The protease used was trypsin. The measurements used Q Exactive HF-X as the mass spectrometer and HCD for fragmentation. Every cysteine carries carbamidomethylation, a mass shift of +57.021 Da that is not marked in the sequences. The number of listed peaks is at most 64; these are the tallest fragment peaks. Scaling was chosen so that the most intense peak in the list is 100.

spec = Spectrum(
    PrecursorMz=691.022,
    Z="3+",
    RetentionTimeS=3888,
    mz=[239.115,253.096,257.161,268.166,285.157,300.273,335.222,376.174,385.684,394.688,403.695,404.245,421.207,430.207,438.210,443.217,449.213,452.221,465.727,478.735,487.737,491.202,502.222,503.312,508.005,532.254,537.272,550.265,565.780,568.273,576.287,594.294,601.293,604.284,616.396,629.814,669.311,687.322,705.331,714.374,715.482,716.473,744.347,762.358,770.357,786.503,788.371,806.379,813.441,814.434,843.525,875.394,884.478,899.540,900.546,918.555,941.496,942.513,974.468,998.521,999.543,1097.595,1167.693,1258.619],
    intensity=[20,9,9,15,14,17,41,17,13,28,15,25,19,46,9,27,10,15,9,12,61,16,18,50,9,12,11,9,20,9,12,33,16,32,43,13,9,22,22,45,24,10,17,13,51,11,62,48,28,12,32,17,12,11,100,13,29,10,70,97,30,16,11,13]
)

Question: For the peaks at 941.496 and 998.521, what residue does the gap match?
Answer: They sit 57.025 apart, and that matches glycine (G) (residue mass 57.021).

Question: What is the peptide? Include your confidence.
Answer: THHDLTTPAVGGAVLVS[Phospho]PSK[Label:2H(4)]
How sure: 95%

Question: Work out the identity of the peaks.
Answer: 239.115 -> b2, 268.166 -> int PAV, 285.157 -> int AVGG, 335.222 -> y3, 376.174 -> b3, 394.688 -> b7-H2O^2+, 403.695 -> b7^2+, 404.245 -> y4-H3PO4, 443.217 -> b8-H2O^2+, 452.221 -> b8^2+, 478.735 -> b9-H2O^2+, 487.737 -> b9^2+, 491.202 -> b4, 502.222 -> y4, 503.312 -> y5-H3PO4, 537.272 -> b10^2+, 565.780 -> b11^2+, 576.287 -> a5, 594.294 -> b12^2+, 601.293 -> y5, 604.284 -> b5, 616.396 -> y6-H3PO4, 629.814 -> b13^2+, 687.322 -> b6-H2O, 705.331 -> b6, 714.374 -> y6, 786.503 -> y8-H3PO4, 788.371 -> b7-H2O, 806.379 -> b7, 813.441 -> y7, 843.525 -> y9-H3PO4, 884.478 -> y8, 900.546 -> y10-H3PO4, 941.496 -> y9, 974.468 -> b9, 998.521 -> y10, 1097.595 -> y11, 1167.693 -> y13-H3PO4, 1258.619 -> b13

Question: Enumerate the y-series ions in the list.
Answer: y3, y4, y5, y6, y7, y8, y9, y10 and y11.

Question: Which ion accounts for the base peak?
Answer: That peak, m/z 900.546, is y10-H3PO4: the last 10 residues (GGAVLVSPSK), charge 1+ after loss of phosphoric acid.

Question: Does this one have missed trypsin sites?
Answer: No site was missed.

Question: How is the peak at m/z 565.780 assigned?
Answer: The ion b11^2+ gives the peak at m/z 565.780; it corresponds to the first 11 residues (THHDLTTPAVG), charge 2+.